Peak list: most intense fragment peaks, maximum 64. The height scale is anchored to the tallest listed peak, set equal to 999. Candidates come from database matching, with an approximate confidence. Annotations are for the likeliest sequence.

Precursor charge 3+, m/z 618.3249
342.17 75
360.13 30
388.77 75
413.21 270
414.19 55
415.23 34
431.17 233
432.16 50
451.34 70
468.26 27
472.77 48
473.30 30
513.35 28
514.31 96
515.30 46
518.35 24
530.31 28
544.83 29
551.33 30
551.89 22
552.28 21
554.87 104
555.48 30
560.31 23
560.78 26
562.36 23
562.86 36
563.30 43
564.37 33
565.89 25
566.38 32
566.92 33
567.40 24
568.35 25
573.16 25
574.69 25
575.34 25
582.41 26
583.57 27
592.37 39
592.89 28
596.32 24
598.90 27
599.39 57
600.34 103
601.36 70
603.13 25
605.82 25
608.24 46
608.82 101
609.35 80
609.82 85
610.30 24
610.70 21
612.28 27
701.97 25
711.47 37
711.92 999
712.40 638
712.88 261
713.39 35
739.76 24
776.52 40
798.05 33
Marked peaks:
451.34,y1 +K(+304.21)
776.52,y4 +PVE
711.92,y12++
360.13,b3 +(+42.01)-SET
431.17,b4 +A
413.21,b4-H2O
414.19,b4-H2O iso1
432.16,b4 iso1
Call: (+42.01)-SETAPAAPAAPAPVEK(+304.21) (confidence 0.95)
Elemental formula: C75[13C]7H133N20[15N]O27
Calculated mass: 1851.9885 Da
Explained intensity: 37%
Backbone bonds with an ion: 4 of 15
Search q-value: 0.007
Protein: H1.3 linker histone, cluster member (H4f3, M0R7B4)
Neutral mass: 1851.953 Da
Residues the ladder does not order: S1-T3, P5-A12, P13-E15

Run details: Sample source (organism): Rattus norvegicus. Conditions of this sample: strain: Sprague Dawley; material: primary neonatal cardiomyocytes; treatment: anti-Flag immunoprecipitation; medium: DMEM/F12 with 10% fetal bovine serum; mixed conditions: 3 Flag-MEF2A transfected and 3 non-transfected control IPs. Proteins were digested with trypsin. For these measurements the instrument was Orbitrap Fusion and fragmentation was done by CID. Fragment masses are of low resolution, good to about 0.5 m/z.